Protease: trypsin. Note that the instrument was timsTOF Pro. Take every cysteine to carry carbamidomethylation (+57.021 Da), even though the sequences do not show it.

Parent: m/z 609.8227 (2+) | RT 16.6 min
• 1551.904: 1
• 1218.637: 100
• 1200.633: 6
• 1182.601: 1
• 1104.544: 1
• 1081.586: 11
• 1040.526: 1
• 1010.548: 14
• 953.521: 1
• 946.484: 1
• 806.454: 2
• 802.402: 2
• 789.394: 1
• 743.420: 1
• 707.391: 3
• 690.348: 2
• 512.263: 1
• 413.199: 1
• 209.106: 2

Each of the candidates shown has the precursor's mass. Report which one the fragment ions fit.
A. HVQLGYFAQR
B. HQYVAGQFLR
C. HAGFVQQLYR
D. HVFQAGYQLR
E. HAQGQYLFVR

Answer C: HAGFVQQLYR.

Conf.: 0.99
Peak identities: b2 at 209.106, b4 at 413.199, b5 at 512.263, y5-NH3 at 690.348, y5 at 707.391, y6 at 806.454, y7 at 953.521, y8 at 1010.548, y9 at 1081.586